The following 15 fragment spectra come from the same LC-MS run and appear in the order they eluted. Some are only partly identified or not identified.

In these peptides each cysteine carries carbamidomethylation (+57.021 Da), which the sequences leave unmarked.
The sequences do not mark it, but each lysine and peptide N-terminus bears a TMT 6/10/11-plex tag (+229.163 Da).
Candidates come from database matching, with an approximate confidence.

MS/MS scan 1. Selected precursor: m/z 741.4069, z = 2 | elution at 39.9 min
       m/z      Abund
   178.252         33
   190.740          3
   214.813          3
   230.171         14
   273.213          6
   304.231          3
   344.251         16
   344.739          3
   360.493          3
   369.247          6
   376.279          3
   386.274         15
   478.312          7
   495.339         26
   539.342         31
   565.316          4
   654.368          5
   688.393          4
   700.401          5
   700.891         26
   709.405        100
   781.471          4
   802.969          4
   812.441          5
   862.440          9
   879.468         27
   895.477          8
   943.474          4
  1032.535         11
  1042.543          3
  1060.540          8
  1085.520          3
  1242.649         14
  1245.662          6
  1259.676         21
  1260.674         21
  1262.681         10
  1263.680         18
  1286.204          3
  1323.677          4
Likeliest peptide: RHM[Oxidation]GTDYK
Confidence: confident
Modifications: oxidation on M3 | Chemical formula: C58[13C]8H106N16[15N]2O18S
Peak labels:
376.279	y1
539.342	y2
654.368	y3
812.441	y5
386.274	b1
943.474	b6
895.477	y6-CH4SO
1032.535	y7-CH4SO
879.468	b6-CH4SO
495.339	a2
709.405	precursor-CH4SO++
230.171	intact tag

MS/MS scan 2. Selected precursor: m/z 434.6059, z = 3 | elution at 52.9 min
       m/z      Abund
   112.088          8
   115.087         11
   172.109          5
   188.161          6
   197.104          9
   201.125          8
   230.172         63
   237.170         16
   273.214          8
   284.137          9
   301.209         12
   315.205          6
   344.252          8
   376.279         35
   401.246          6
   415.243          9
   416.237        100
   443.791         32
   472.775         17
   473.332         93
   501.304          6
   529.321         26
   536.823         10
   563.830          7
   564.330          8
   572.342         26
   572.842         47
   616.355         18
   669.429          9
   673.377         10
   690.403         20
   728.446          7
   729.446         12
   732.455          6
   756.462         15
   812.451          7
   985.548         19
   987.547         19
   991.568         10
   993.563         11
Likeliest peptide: ADISGRPK
Confidence: confident
Modifications: only the fixed ones | Chemical formula: C51[13C]8H102N14[15N]2O16
Peak labels:
376.279	y1
473.332	y2
237.170	y2++
443.791	y6++
501.304	y7++
301.209	b1
416.237	b2
529.321	b3
616.355	b4
673.377	b5
415.243	b6++
669.429	y4-NH3
756.462	y5-NH3
812.451	b6-NH3
273.214	a1
201.125	int. IS
112.088	immonium R-NH3
230.172	intact tag

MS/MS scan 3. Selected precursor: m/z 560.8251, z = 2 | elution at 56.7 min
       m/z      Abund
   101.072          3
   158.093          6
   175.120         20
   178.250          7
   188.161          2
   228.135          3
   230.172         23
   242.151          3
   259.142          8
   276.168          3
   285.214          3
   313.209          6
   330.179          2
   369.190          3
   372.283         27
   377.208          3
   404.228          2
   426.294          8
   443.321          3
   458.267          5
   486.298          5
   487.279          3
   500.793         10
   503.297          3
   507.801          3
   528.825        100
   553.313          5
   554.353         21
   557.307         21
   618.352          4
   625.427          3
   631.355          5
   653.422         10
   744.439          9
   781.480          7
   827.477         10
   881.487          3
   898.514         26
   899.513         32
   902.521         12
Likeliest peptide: M[Oxidation]IQVQTR
Confidence: confident
Modifications: oxidation on M1 | Chemical formula: C44[13C]4H86N13[15N]O14S
Peak labels:
175.120	y1
276.168	y2
404.228	y3
503.297	y4
631.355	y5
744.439	y6
377.208	b1
618.352	b3
158.093	y1-NH3
259.142	y2-NH3
426.294	b2-CH4SO
554.353	b3-CH4SO
653.422	b4-CH4SO
781.480	b5-CH4SO
827.477	b5-H2O
528.825	precursor-CH4SO++
101.072	immonium Q
230.172	intact tag

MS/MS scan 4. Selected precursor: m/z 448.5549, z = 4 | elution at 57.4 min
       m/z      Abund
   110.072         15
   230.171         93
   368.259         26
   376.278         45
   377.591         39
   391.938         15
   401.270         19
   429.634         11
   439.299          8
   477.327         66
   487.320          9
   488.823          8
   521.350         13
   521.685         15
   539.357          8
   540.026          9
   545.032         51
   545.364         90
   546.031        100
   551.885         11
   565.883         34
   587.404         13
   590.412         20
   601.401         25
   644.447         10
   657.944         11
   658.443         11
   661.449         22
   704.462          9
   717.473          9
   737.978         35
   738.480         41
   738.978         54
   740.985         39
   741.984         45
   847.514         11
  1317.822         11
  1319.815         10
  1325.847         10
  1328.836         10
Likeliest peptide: KKGEALTK
Confidence: confident
Modifications: only the fixed ones | Chemical formula: C70[13C]16H151N15[15N]4O20
Peak labels:
376.278	y1
477.327	y2
590.412	y3
661.449	y4
847.514	y6
565.883	b4++
377.591	b4+++
601.401	b5++
401.270	b5+++
657.944	b6++
230.171	intact tag
658.443	b6++ 13C

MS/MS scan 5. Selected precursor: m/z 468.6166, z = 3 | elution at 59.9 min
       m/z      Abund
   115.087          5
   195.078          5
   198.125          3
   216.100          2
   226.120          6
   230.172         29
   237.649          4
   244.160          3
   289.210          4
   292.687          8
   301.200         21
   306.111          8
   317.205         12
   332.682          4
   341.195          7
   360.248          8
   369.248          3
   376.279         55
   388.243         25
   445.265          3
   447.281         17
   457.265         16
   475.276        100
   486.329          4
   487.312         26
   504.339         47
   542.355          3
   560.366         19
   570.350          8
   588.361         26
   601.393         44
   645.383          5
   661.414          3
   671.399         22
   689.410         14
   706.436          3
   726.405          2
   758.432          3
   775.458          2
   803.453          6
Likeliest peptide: SASITNPQK
Confidence: confident
Modifications: only the fixed ones | Chemical formula: C55[13C]8H108N14[15N]2O19
Peak labels:
376.279	y1
504.339	y2
601.393	y3
301.200	y3++
317.205	b1
388.243	b2
475.276	b3
588.361	b4
689.410	b5
803.453	b6
486.329	y2-H2O
487.312	y2-NH3
244.160	y2-NH3++
292.687	y3-NH3++
457.265	b3-H2O
570.350	b4-H2O
671.399	b5-H2O
289.210	a1
360.248	a2
447.281	a3
560.366	a4
661.414	a5
775.458	a6
198.125	int. PQ-CO
216.100	int. TN
226.120	int. PQ
230.172	intact tag

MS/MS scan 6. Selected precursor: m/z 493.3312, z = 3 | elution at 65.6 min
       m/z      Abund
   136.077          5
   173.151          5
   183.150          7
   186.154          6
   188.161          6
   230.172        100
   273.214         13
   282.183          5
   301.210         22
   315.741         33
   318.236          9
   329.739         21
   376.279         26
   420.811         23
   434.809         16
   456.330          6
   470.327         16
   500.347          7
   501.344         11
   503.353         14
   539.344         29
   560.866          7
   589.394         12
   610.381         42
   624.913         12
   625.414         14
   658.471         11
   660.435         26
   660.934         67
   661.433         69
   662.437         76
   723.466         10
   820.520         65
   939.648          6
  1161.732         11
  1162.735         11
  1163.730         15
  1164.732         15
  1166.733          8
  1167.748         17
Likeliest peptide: AKPIAYK
Confidence: confident
Modifications: only the fixed ones | Chemical formula: C62[13C]12H123N12[15N]3O15
Peak labels:
376.279	y1
539.344	y2
610.381	y3
723.466	y4
820.520	y5
589.394	y6++
301.210	b1
658.471	b2
329.739	b2++
434.809	b4++
939.648	b5
470.327	b5++
273.214	a1
282.183	int. PIA
136.077	immonium Y
230.172	intact tag

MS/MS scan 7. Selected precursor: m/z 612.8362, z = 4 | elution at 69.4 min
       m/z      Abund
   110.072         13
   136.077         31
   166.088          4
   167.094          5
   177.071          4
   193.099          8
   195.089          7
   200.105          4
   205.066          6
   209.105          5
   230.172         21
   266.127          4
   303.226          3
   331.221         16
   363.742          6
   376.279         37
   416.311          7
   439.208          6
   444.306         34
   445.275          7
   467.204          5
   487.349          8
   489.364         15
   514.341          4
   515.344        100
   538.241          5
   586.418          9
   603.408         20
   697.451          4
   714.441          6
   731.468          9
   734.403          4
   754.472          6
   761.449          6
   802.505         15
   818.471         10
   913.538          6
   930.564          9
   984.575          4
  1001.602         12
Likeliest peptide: TIAVM[Oxidation]GYGSQGHAQAQNLK
Confidence: confident
Modifications: oxidation on M5 | Chemical formula: C100[13C]8H176N28[15N]2O32S
Peak labels:
376.279	y1
489.364	y2
603.408	y3
731.468	y4
802.505	y5
930.564	y6
1001.602	y7
734.403	y12++
331.221	b1
444.306	b2
515.344	b3
761.449	b5
818.471	b6
714.441	y4-NH3
913.538	y6-NH3
984.575	y7-NH3
697.451	b5-CH4SO
754.472	b6-CH4SO
303.226	a1
416.311	a2
487.349	a3
167.094	int. GH-CO
177.071	int. M[Oxidation]G-CO
195.089	int. GH
200.105	int. AQ
205.066	int. M[Oxidation]G
209.105	int. HA
266.127	int. GHA
110.072	immonium H
136.077	immonium Y
230.172	intact tag

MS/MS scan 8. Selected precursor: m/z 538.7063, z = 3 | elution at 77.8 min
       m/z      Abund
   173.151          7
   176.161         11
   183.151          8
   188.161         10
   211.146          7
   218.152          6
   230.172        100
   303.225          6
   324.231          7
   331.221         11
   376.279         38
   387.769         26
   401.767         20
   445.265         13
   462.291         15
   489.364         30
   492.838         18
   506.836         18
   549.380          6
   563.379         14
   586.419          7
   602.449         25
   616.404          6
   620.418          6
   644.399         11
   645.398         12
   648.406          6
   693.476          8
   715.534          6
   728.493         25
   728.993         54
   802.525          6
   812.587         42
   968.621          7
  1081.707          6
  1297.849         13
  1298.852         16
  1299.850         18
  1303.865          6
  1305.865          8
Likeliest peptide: TNKPILLK
Confidence: confident
Modifications: only the fixed ones | Chemical formula: C67[13C]12H139N14[15N]3O17
Peak labels:
376.279	y1
489.364	y2
602.449	y3
715.534	y4
812.587	y5
331.221	b1
445.265	b2
802.525	b3
401.767	b3++
506.836	b5++
563.379	b6++
303.225	a1
324.231	int. PIL
230.172	intact tag

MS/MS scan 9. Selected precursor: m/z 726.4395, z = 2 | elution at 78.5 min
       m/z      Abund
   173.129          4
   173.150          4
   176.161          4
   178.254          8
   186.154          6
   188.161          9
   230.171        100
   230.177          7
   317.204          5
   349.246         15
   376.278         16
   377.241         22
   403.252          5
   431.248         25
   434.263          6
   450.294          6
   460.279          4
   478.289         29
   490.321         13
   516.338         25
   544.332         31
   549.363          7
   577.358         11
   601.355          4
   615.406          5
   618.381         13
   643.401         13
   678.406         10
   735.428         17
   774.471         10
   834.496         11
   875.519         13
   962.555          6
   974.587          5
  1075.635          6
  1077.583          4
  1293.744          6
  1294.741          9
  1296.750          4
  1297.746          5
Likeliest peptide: FTVTGVQNK
Confidence: confident
Modifications: only the fixed ones | Chemical formula: C60[13C]8H112N14[15N]2O18
Peak labels:
376.278	y1
490.321	y2
618.381	y3
774.471	y5
875.519	y6
974.587	y7
1075.635	y8
377.241	b1
478.289	b2
577.358	b3
678.406	b4
735.428	b5
834.496	b6
962.555	b7
601.355	y3-NH3
460.279	b2-H2O
349.246	a1
450.294	a2
549.363	a3
230.171	intact tag

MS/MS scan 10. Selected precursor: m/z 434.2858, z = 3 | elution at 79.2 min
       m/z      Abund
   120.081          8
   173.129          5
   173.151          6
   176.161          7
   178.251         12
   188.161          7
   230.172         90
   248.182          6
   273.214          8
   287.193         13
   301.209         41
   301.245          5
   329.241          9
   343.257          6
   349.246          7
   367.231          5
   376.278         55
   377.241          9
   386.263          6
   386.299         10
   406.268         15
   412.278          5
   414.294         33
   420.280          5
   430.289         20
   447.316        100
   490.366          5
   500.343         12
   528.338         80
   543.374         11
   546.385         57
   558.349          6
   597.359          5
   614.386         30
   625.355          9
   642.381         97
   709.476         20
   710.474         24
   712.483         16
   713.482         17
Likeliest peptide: ALNNIVAK
Confidence: confident
Modifications: only the fixed ones | Chemical formula: C53[13C]8H107N13[15N]2O15
Peak labels:
376.278	y1
447.316	y2
546.385	y3
301.209	b1
414.294	b2
528.338	b3
642.381	b4
430.289	y2-NH3
625.355	b4-NH3
273.214	a1
386.299	a2
500.343	a3
614.386	a4
230.172	intact tag

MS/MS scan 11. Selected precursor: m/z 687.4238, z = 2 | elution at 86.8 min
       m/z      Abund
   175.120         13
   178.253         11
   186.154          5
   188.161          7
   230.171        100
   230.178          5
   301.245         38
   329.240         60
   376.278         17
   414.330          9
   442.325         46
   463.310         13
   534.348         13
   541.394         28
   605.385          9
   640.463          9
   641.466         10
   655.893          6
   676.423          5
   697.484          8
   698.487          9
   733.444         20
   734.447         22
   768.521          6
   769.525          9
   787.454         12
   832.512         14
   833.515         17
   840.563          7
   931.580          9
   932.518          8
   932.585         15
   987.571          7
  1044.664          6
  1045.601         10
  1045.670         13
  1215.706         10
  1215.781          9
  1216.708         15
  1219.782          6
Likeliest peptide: VLSNSGISVIR
Confidence: confident
Modifications: only the fixed ones | Chemical formula: C57[13C]4H109N16[15N]O18
Peak labels:
175.120	y1
932.518	y9
1045.601	y10
329.240	b1
442.325	b2
787.454	b6
987.571	b8
301.245	a1
414.330	a2
230.171	intact tag

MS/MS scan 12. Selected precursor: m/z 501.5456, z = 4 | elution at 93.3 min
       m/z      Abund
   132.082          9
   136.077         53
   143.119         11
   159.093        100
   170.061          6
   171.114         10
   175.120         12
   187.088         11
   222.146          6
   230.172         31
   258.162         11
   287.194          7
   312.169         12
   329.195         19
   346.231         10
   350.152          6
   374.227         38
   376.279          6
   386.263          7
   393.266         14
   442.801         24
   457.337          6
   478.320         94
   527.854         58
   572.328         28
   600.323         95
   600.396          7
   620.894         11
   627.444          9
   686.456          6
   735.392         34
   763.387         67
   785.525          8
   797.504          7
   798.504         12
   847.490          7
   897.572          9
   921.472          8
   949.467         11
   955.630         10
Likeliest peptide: GSPEYWVAVVKPGR
Confidence: confident
Modifications: only the fixed ones | Chemical formula: C88[13C]8H149N21[15N]2O23
Peak labels:
175.120	y1
329.195	y3
686.456	y4
785.525	y5
393.266	y5++
442.801	y6++
955.630	y7
478.320	y7++
527.854	y8++
620.894	y9++
287.194	b1
374.227	b2
600.323	b4
763.387	b5
949.467	b6
312.169	y3-NH3
346.231	a2
572.328	a4
735.392	a5
921.472	a6
143.119	int. VA-CO
171.114	int. VA
350.152	int. YW
457.337	int. VK
627.444	int. AVVK
136.077	immonium Y
159.093	immonium W
230.172	intact tag

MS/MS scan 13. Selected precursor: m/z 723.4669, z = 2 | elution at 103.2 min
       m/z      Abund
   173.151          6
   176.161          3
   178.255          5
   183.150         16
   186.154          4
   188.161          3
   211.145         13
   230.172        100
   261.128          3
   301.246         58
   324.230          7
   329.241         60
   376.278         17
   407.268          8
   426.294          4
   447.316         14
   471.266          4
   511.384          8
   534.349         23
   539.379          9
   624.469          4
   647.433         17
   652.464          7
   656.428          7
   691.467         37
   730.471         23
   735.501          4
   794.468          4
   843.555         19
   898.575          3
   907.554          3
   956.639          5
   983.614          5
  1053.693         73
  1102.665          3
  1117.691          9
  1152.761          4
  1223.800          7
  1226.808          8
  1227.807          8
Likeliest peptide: VPILM[Oxidation]LSAK
Confidence: likely
Close rivals: VPIIM[Oxidation]LSAK (unlikely)
Leucine and isoleucine cannot be told apart here.
Peak labels, taking the likeliest candidate:
376.278	y1
447.316	y2
534.349	y3
647.433	y4
794.468	y5
907.554	y6
1117.691	y8
329.241	b1
426.294	b2
539.379	b3
652.464	b4
730.471	y5-CH4SO
843.555	y6-CH4SO
956.639	y7-CH4SO
1053.693	y8-CH4SO
735.501	b5-CH4SO
301.246	a1
511.384	a3
624.469	a4
691.467	precursor-CH4SO++
324.230	int. PIL
471.266	int. PILM[Oxidation]
230.172	intact tag

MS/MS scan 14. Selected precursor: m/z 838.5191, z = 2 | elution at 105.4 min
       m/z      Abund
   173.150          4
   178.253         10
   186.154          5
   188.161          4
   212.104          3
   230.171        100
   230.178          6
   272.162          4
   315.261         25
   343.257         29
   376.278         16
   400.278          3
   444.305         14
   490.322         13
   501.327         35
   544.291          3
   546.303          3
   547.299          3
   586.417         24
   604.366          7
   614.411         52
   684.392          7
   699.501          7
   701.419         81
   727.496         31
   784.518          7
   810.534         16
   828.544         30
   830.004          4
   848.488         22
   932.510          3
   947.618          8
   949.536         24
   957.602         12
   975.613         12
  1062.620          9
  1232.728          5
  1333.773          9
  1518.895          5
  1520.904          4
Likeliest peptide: ITGLITFPNNK
Confidence: confident
Modifications: only the fixed ones | Chemical formula: C72[13C]8H132N16[15N]2O20
Peak labels:
376.278	y1
490.322	y2
604.366	y3
701.419	y4
848.488	y5
949.536	y6
1062.620	y7
1232.728	y9
1333.773	y10
343.257	b1
444.305	b2
501.327	b3
614.411	b4
727.496	b5
828.544	b6
975.613	b7
684.392	y4-NH3
932.510	y6-NH3
810.534	b6-H2O
957.602	b7-H2O
315.261	a1
586.417	a4
699.501	a5
947.618	a7
830.004	precursor-NH3++
212.104	int. PN
272.162	int. TGL
230.171	intact tag

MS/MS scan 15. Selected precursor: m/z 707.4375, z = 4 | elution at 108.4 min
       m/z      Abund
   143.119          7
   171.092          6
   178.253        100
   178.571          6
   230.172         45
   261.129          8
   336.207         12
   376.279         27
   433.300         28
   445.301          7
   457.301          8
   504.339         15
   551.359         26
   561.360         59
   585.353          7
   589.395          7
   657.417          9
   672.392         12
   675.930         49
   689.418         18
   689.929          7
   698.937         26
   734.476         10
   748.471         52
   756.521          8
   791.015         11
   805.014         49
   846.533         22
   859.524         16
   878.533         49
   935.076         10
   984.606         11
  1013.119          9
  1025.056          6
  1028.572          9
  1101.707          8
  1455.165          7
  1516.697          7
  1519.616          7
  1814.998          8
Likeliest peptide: INISSKPPTVIM[Oxidation]LVGLQGAGK
Confidence: confident
Modifications: oxidation on M12 | Chemical formula: C119[13C]12H227N28[15N]3O34S
Peak labels:
376.279	y1
433.300	y2
504.339	y3
561.360	y4
689.418	y5
859.524	y7
457.301	b2
657.417	b4
1101.707	b6
551.359	b6++
698.937	b9++
748.471	b10++
805.014	b11++
878.533	b12++
935.076	b13++
984.606	b14++
1013.119	b15++
672.392	y5-NH3
689.929	b9-H2O++
261.129	int. IM[Oxidation]
445.301	int. SK
230.172	intact tag

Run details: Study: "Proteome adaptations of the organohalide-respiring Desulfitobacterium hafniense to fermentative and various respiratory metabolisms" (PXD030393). Origin (species): Desulfitobacterium hafniense DCB-2. Sample details: strain: DCB-2; material: cells; extract: OFF-Gel peptide fraction; fraction: 12. Protease: trypsin. Instrument and fragmentation method: Orbitrap Fusion Lumos, HCD.